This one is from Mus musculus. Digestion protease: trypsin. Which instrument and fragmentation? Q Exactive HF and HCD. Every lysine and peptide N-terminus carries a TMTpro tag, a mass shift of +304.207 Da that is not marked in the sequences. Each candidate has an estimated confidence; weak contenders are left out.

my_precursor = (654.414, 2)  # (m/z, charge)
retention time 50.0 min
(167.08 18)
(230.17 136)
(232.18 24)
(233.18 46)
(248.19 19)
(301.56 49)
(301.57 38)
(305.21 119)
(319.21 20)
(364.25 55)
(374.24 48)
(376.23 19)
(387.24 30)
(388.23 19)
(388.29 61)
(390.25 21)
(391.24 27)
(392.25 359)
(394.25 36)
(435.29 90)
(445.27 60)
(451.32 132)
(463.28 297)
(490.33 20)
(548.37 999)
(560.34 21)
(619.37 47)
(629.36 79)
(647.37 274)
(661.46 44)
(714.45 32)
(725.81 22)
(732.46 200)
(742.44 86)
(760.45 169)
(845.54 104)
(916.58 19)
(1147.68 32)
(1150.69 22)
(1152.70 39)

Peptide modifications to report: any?
No, nothing to report.

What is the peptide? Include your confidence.
SAPSIPK
Match confidence: 0.99

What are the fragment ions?
548.37: y2
392.25: b1
463.28: b2
647.37: b4
732.46: a5
760.45: b5
451.32: y1
305.21: tag ion
845.54: y5
435.29: a2
742.44: b5-H2O
629.36: b4-H2O
445.27: b2-H2O
364.25: a1
619.37: a4
661.46: y3
560.34: b3
916.58: y6

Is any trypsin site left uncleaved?
The peptide contains none.

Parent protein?
Malate dehydrogenase, cytoplasmic (Mdh1, P14152), residues 143 to 149.

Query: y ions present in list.
y1, y2, y3, y5 and y6.

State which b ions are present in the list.
b1, b2, b3, b4 and b5.